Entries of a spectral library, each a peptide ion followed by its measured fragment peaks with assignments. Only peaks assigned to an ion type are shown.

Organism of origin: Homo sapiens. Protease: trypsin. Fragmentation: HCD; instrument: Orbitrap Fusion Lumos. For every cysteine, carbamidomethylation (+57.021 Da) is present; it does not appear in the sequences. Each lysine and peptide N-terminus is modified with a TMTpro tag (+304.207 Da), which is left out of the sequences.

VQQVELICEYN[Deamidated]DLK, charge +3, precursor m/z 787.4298
136.076 12 imm Y
229.118 6 int(VE)
262.086 8 int(CE-CO)
274.122 4 int(IC)
290.081 20 int(CE)
305.215 7 cleaved tag
394.125 5 int(YN[Deamidated]D)
404.283 22 b1
451.320 47 y1
453.145 6 int(CEY)
479.264 6 y5++
532.342 20 b2
564.405 45 y2
660.401 59 b3
679.432 21 y3
759.469 27 b4
794.459 59 y4
888.512 100 b5
939.510 6 y5-H2O
957.522 30 y5
973.601 5 a6
1001.596 65 b6
1068.552 4 y6-H2O
1086.564 8 y6
1114.680 21 b7
1246.596 15 y7
Probability correct: 99%